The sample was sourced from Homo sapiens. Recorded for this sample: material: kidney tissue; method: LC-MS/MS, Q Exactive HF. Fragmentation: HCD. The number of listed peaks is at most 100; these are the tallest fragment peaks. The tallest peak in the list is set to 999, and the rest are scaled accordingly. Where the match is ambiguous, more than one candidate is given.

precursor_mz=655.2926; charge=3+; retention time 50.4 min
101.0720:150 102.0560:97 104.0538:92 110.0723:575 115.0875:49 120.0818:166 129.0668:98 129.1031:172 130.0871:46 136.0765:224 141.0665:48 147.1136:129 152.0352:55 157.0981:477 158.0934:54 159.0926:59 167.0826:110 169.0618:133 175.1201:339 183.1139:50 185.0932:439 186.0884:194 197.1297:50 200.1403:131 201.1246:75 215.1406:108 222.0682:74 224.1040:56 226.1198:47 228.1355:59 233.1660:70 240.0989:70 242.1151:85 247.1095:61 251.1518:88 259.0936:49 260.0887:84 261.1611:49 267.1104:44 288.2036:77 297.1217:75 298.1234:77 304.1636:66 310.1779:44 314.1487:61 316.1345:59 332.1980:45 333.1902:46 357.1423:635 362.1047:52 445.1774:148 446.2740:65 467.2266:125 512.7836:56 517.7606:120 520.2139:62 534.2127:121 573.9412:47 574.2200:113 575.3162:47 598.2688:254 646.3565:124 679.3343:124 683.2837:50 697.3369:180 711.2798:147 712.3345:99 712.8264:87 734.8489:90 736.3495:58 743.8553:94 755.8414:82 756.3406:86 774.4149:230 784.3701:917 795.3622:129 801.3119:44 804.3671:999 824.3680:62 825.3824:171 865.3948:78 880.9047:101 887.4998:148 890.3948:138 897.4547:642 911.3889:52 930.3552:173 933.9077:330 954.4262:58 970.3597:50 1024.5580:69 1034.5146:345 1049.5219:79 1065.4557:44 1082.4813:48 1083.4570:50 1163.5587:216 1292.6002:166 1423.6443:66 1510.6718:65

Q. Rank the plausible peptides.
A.
* PSGDPSMEEHLSVMYER 0.99

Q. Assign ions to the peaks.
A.
y1: 175.1201
y2: 304.1636
y3: 467.2266
y4: 598.2688
y5: 697.3369
y6: 784.3701
y7: 897.4547
y8: 1034.5146
y8^2+: 517.7606
y9: 1163.5587
y10: 1292.6002
y11: 1423.6443
y12: 1510.6718
y12^2+: 755.8414
y13^2+: 804.3671
y15^2+: 890.3948
y16^2+: 933.9077
b2: 185.0932
b3: 242.1151
b4: 357.1423
b8: 801.3119
b9: 930.3552
b10^2+: 534.2127
y1-NH3: 158.0934
y13-H2O^2+: 795.3622
b2-H2O: 167.0826
b3-H2O: 224.1040
a2: 157.0981
LS-H2O internal: 183.1139
LS internal: 201.1246
HL internal: 251.1518
EE internal: 259.0936
SGD internal: 260.0887
EH internal: 267.1104
PSM-H2O internal: 298.1234
PSM internal: 316.1345
PSME internal: 445.1774
PSMEE internal: 574.2200
PSMEEH internal: 711.2798
E immonium: 102.0560
M immonium: 104.0538
H immonium: 110.0723
Y immonium: 136.0765
y12^2+ iso1: 756.3406

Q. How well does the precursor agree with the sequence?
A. Calculation gives m/z 655.2890, hence an error of +5.5 ppm.

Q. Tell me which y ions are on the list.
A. y1, y2, y3, y4, y5, y6, y7, y8, y9, y10, y11, y12, y13, y15 and y16.

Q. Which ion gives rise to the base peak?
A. The peak at m/z 804.3671 is the ion y13^2+, which here means the last 13 residues (PSMEEHLSVMYER), charge 2+.